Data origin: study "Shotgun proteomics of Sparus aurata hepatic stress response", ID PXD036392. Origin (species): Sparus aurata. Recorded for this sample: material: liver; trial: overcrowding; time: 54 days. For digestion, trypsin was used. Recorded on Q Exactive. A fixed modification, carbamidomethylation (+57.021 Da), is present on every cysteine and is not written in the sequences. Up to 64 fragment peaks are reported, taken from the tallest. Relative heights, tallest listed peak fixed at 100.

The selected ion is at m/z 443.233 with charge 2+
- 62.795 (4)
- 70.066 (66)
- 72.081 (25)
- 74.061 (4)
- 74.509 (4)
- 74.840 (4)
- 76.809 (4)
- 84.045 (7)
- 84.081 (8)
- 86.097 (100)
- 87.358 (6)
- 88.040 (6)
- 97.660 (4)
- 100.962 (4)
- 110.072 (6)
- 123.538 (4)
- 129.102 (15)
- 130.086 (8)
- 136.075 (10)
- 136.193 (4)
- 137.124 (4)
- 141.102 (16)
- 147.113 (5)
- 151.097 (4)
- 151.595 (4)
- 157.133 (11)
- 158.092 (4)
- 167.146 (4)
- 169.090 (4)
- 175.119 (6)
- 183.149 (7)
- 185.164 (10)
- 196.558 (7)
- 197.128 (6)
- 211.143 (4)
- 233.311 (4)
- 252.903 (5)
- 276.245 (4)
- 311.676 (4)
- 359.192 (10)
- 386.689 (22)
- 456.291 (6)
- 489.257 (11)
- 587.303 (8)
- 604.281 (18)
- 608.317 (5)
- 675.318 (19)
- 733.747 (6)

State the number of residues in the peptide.
7 amino acid residues.

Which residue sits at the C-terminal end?
Arginine, i.e. R.

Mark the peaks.
175.119: y1 +R; 489.257: y3 +QW; 604.281: y4 +D; 675.318: y5 +A; 386.689: y6 2+ +P; 211.143: b2 +LP; 158.092: y1-NH3; 183.149: a2; 70.066: P immonium; 84.045: Q-NH3 immonium; 86.097: L/I immonium; 88.040: D immonium

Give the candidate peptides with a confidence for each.
LPADQWR
Match confidence: firm, 98%
Not ruled out: none found

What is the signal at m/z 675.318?
The m/z 675.318 peak is y5, meaning the last 5 residues (ADQWR), charge 1+.

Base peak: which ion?
The ion at m/z 86.097 is L/I immonium, corresponding to the immonium ion of leucine or isoleucine.